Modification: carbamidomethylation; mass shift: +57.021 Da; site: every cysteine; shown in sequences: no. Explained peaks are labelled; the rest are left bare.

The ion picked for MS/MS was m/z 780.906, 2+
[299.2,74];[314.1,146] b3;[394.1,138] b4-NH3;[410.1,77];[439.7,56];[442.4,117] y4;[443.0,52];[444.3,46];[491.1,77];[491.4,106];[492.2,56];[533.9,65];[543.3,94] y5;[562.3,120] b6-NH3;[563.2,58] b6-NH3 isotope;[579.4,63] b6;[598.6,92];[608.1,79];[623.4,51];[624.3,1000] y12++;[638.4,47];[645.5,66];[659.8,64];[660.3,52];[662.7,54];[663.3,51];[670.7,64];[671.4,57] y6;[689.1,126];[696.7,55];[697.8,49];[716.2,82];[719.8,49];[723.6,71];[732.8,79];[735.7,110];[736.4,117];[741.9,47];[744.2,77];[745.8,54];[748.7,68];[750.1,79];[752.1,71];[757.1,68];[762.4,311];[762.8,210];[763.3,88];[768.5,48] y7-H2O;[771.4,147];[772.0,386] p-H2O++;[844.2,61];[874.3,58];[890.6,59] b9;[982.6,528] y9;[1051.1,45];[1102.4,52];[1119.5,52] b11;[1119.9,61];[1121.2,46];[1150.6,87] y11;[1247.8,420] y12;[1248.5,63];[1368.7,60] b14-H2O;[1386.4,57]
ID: QNAPPAPVDQTPAVR
ID confidence: confident, 99%
Modified residues: none
Explained intensity: 49%
Backbone bonds with an ion: 6 of 14
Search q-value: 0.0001
Taxon: Prymnesium parvum
Neutral mass: 1559.797 Da
Residues whose order the peaks leave open: Q1-A3, P5-A6, P7-D9, P12-R15

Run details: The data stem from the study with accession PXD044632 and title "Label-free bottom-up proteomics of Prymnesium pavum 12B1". Sample organism: Prymnesium parvum. Sample details: strain: 12B1; material: lyophilized cell pellet; extract: tryptic peptides (urea/SDS lysate). The sample was digested using trypsin. The fragmentation method was CID, and the measurements were made on Orbitrap Fusion. Fragment tolerance: 0.5 m/z.